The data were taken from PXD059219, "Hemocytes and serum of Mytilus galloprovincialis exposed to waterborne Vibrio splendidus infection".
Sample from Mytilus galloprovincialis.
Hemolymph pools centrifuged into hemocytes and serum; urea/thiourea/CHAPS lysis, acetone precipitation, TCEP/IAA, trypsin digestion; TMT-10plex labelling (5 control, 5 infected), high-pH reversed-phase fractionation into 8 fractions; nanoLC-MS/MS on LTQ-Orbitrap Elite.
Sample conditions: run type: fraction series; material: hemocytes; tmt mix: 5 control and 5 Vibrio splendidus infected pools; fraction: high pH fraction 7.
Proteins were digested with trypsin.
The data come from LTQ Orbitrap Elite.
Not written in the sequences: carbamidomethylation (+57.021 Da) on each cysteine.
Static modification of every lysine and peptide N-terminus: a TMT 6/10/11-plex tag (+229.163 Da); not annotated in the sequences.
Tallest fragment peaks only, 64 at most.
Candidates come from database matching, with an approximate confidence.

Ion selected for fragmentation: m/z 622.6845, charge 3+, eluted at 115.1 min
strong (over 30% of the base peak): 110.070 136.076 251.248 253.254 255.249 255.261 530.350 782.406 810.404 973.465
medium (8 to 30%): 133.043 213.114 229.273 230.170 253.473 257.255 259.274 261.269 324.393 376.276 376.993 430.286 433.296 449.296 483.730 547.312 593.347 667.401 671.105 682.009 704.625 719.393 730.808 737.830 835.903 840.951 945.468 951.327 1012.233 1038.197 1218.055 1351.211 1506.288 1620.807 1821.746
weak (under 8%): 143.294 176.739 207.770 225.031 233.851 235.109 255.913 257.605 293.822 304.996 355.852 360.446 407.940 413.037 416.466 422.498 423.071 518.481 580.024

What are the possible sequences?
1. SLYGCYLLHPGK | 99%

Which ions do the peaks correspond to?
immonium H	110.070
immonium C(cam)	133.043
immonium Y	136.076
tag ion	230.170
y1	376.276
b2	430.286
y2	433.296
y3	530.350
b3	593.347
y4	667.401
a5	782.406
b5	810.404
a6	945.468
b6	973.465

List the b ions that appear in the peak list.
b2, b3, b5 and b6.